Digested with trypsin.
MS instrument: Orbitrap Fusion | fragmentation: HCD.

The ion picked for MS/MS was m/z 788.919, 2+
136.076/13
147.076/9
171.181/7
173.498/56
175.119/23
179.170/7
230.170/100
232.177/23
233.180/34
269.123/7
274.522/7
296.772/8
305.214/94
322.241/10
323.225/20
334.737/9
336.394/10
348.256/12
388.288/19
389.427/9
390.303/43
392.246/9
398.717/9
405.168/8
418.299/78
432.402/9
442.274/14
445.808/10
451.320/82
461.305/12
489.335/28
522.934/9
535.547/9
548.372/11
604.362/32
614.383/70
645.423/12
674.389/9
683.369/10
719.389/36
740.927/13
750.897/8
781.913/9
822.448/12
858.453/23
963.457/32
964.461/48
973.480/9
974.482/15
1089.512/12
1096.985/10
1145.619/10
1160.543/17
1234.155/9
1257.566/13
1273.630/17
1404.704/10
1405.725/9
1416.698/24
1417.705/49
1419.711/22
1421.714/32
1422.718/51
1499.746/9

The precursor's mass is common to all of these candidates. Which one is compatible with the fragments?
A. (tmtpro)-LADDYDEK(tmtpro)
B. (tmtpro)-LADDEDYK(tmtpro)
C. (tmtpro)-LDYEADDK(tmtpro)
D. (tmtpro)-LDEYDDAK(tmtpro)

Option B.

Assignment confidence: 98%
Interpreted peaks: [(305.214, "intact tag"), (451.320, "y1"), (418.299, "b1"), (614.383, "y2"), (390.303, "a1"), (719.389, "b4"), (963.457, "b6"), (604.362, "b3"), (489.335, "b2"), (858.453, "y4"), (136.076, "Y immonium"), (973.480, "y5")]